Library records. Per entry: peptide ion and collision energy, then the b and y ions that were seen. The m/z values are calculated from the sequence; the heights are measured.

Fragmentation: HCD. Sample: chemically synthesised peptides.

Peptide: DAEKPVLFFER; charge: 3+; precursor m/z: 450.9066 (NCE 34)
- (175.1190; 462) = y1
- (187.0713; 159) = b2
- (226.1186; 58) = y3 2+
- (299.6528; 37) = y4 2+
- (304.1616; 236) = y2
- (316.1139; 59) = b3
- (444.2089; 110) = b4
- (451.2299; 999) = y3
- (454.2554; 43) = y7 2+
- (541.2617; 77) = b5
- (598.2984; 906) = y4
- (640.3301; 311) = b6
- (711.3824; 232) = y5
- (753.4141; 61) = b7
- (810.4509; 77) = y6
- (907.5036; 223) = y7

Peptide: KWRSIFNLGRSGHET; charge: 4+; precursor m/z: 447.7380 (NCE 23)
- (120.0655; 182) = y1
- (513.9479; 999) = b13 3+
- (553.9498; 818) = y14 3+
- (556.9621; 363) = b14 3+

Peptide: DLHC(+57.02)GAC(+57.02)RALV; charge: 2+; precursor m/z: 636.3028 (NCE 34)
- (118.0863; 40) = y1
- (229.1183; 30) = b2
- (231.1703; 30) = y2
- (366.1772; 559) = b3
- (453.7178; 30) = y8 2+
- (458.3085; 40) = y4
- (485.7027; 140) = b8 2+
- (521.2213; 200) = b9 2+
- (522.2473; 899) = y9 2+
- (526.2078; 70) = b4
- (577.7633; 100) = b10 2+
- (578.7893; 90) = y10 2+
- (583.2293; 20) = b5
- (618.3392; 80) = y5
- (654.2664; 30) = b6
- (689.3763; 80) = y6
- (746.3978; 659) = y7
- (906.4284; 999) = y8
- (1041.4353; 10) = b9
- (1043.4873; 100) = y9

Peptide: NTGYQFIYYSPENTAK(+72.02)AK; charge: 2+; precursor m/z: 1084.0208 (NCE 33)
- (147.1128; 79) = y1
- (216.0979; 659) = b2
- (218.1499; 55) = y2
- (273.1194; 295) = b3
- (418.2660; 308) = y3
- (436.1827; 230) = b4
- (489.3031; 235) = y4
- (564.2413; 126) = b5
- (590.3508; 185) = y5
- (704.3937; 192) = y6
- (711.3097; 134) = b6
- (930.4891; 999) = y8
- (1017.5211; 704) = y9
- (1180.5845; 581) = y10
- (1343.6478; 973) = y11
- (1456.7318; 273) = y12
- (1603.8003; 186) = y13

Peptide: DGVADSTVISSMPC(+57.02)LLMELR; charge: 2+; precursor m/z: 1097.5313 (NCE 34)
- (173.0557; 38) = b2
- (175.1190; 230) = y1
- (272.1241; 288) = b3
- (288.2030; 187) = y2
- (343.1612; 128) = b4
- (417.2456; 44) = y3
- (458.1881; 176) = b5
- (545.2202; 57) = b6
- (548.2861; 71) = y4
- (661.3702; 85) = y5
- (745.3363; 49) = b8
- (774.4542; 51) = y6
- (934.4849; 48) = y7
- (1031.5376; 832) = y8
- (1162.5781; 207) = y9
- (1249.6101; 338) = y10
- (1336.6422; 970) = y11
- (1449.7262; 999) = y12
- (1548.7947; 287) = y13
- (1649.8423; 159) = y14
- (1736.8744; 108) = y15
- (1851.9012; 48) = y16

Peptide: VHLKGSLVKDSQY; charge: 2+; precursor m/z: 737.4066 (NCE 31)
- (182.0812; 28) = y1
- (237.1346; 999) = b2
- (310.1397; 42) = y2
- (350.2187; 569) = b3
- (397.1718; 42) = y3
- (478.3136; 55) = b4
- (481.8109; 28) = b9 2+
- (535.3351; 42) = b5
- (539.3244; 55) = b10 2+
- (562.8010; 28) = y10 2+
- (582.8404; 83) = b11 2+
- (619.3430; 42) = y11 2+
- (622.3671; 42) = b6
- (640.2937; 236) = y5
- (646.8697; 194) = b12 2+
- (687.8724; 222) = y12 2+
- (735.4512; 111) = b7
- (739.3621; 69) = y6
- (834.5196; 194) = b8
- (852.4462; 14) = y7
- (939.4782; 42) = y8
- (962.6146; 42) = b9
- (996.4996; 250) = y9
- (1077.6415; 55) = b10
- (1124.5946; 264) = y10
- (1164.6736; 42) = b11
- (1237.6787; 278) = y11

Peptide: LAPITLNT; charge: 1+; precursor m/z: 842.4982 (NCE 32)
- (234.1084; 240) = y2
- (282.1812; 430) = b3
- (448.2402; 150) = y4
- (496.3130; 240) = b5
- (609.3970; 110) = b6
- (658.3770; 999) = y6

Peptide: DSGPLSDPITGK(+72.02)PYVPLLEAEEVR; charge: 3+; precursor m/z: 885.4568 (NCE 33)
- (175.1190; 34) = y1
- (203.0663; 5) = b2
- (260.0877; 4) = b3
- (274.1874; 56) = y2
- (357.1405; 17) = b4
- (403.2299; 23) = y3
- (470.2245; 63) = b5
- (528.2902; 74) = y9 2+
- (532.2725; 22) = y4
- (557.2566; 30) = b6
- (577.8244; 7) = y10 2+
- (603.3097; 76) = y5
- (669.3328; 5) = b13 2+
- (672.2835; 54) = b7
- (707.8824; 5) = y12 2+
- (732.3522; 91) = y6
- (769.3363; 6) = b8
- (800.3987; 8) = b15 2+
- (845.4363; 139) = y7
- (882.4203; 35) = b9
- (958.5204; 54) = y8
- (983.4680; 37) = b10
- (1040.4895; 22) = b11
- (1055.5731; 999) = y9
- (1154.6416; 62) = y10
- (1240.6056; 138) = b12
- (1240.6257; 138) = b23 2+
- (1317.7048; 29) = y11
- (1414.7577; 235) = y12
- (1500.7217; 9) = b14
- (1599.7900; 8) = b15
- (1671.8953; 4) = y14

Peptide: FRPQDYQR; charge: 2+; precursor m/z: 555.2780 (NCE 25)
- (175.1190; 210) = y1
- (303.1775; 20) = y2
- (304.1768; 400) = b2
- (403.6932; 170) = y6 2+
- (404.1928; 60) = b6 2+
- (466.2408; 999) = y3
- (468.2221; 40) = b7 2+
- (481.7438; 30) = y7 2+
- (529.2881; 30) = b4
- (581.2678; 30) = y4
- (644.3151; 939) = b5
- (806.3792; 649) = y6
- (807.3784; 210) = b6
- (935.4370; 160) = b7

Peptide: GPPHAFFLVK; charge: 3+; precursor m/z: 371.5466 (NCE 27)
- (147.1128; 430) = y1
- (155.0815; 320) = b2
- (195.1002; 20) = b4 2+
- (246.1812; 250) = y2
- (253.6705; 10) = y4 2+
- (359.2653; 120) = y3
- (377.6872; 10) = b7 2+
- (389.1932; 40) = b4
- (431.2527; 999) = y7 2+
- (460.2303; 20) = b5
- (479.7791; 869) = y8 2+
- (506.3337; 160) = y4
- (528.3055; 60) = y9 2+
- (607.2987; 30) = b6
- (653.4021; 120) = y5
- (724.4392; 410) = y6
- (754.3671; 30) = b7
- (861.4981; 100) = y7
- (867.4512; 20) = b8